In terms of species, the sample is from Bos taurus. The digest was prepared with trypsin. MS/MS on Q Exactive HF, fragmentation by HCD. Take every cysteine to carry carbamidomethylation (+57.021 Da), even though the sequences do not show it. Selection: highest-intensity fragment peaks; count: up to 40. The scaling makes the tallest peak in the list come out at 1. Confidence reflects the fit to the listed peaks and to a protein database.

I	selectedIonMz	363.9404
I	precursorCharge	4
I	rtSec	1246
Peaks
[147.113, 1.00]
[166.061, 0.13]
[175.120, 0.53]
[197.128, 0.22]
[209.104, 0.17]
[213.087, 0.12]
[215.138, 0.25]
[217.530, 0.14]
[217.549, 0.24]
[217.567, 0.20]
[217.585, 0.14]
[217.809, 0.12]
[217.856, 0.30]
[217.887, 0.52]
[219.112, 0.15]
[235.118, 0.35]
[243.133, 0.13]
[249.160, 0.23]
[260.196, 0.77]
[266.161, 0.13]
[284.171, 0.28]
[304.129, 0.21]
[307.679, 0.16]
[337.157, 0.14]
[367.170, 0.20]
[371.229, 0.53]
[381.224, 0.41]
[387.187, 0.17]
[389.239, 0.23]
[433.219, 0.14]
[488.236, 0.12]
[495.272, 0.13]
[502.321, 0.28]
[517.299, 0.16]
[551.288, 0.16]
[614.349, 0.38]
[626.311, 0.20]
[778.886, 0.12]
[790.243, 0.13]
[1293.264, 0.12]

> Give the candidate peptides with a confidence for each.
1) TQHAILYMNPHK: 99%

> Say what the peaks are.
{"147.113": "y1", "213.087": "b2-NH3", "266.161": "y2-H2O", "284.171": "y2", "367.170": "b3", "381.224": "y3", "495.272": "y4", "551.288": "b5", "626.311": "y5"}

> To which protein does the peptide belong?
ATP-dependent RNA helicase DHX29 (DHX29, E1B9N7), residues 829 to 840.

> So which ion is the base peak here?
Assignment for m/z 147.113: y1, i.e. the last residue (K), charge 1+.

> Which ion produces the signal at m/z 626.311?
m/z 626.311 is labelled y5, which refers to the last 5 residues (MNPHK), charge 1+.

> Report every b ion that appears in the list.
b3 and b5.